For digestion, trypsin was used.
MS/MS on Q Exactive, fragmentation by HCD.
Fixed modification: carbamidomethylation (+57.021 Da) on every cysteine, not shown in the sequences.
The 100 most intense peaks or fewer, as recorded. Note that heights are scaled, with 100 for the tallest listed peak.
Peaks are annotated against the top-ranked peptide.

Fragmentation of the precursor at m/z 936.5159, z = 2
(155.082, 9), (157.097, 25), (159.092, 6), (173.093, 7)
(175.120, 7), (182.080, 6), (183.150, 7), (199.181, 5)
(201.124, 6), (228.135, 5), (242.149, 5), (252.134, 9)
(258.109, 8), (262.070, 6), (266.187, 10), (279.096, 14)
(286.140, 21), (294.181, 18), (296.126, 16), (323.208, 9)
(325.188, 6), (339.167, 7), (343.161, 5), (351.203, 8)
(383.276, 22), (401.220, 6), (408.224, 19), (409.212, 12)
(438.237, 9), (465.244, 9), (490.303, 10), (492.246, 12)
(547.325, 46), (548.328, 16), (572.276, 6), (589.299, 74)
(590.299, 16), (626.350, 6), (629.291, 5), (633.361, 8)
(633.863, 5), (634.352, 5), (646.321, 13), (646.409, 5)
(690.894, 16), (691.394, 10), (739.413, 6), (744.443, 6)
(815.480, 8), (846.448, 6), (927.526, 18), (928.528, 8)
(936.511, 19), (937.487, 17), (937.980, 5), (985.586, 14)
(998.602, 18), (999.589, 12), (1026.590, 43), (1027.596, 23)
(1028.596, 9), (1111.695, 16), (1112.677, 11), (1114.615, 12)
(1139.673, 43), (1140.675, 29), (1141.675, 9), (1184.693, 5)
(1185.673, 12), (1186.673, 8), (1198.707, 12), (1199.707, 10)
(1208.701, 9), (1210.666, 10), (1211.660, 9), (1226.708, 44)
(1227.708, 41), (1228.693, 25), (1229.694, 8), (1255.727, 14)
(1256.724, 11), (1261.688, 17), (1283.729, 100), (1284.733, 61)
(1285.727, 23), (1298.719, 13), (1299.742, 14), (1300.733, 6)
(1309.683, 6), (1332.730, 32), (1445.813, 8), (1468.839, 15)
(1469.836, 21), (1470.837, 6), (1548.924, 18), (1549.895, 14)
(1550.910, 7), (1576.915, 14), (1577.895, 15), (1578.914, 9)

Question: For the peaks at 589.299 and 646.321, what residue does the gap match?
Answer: Gap of 57.022 observed, consistent with residue mass 57.021 for glycine (G).

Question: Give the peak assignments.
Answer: 1283.729 [b12]; 589.299 [y5]; 1284.733 [b12 13C]; 1226.708 [b11]; 1026.590 [b9]; 1139.673 [b10]; 1227.708 [b11 13C]; 1140.675 [b10 13C]; 1285.727 [b12 13C2]; 1027.596 [b9 13C]; 383.276 [b3]; 408.224 [int PPVN]; 936.511 [precursor(2+)]; 927.526 [b8]; 294.181 [int PPV]; 998.602 [a9]; 590.299 [y5 13C]; 296.126 [y2]; 690.894 [b13(2+)]; 1576.915 [b15]; 279.096 [y2-NH3]; 1255.727 [a12]; 646.321 [y6]; 1198.707 [a11]; 492.246 [y4]; 1256.724 [a12 13C]; 691.394 [b13(2+) 13C]; 1199.707 [a11 13C]; 1028.596 [b9 13C2]; 252.134 [int GPP]; 1141.675 [b10 13C2]; 1208.701 [b11-H2O]; 155.082 [int PG]; 928.528 [b8 13C]; 633.361 [b12-H2O(2+)]; 351.203 [int GPPV]; 339.167 [int SGPP]; 159.092 [Imm-W]; 739.413 [b14(2+)]; 182.080 [y1]; 572.276 [y5-NH3]; 201.124 [int LS]; 199.181 [a2]; 633.863 [b12-H2O(2+) 13C]; 629.291 [y6-NH3]

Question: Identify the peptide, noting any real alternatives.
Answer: ILRPGGFWVLSGPPVNY (confidence 0.99)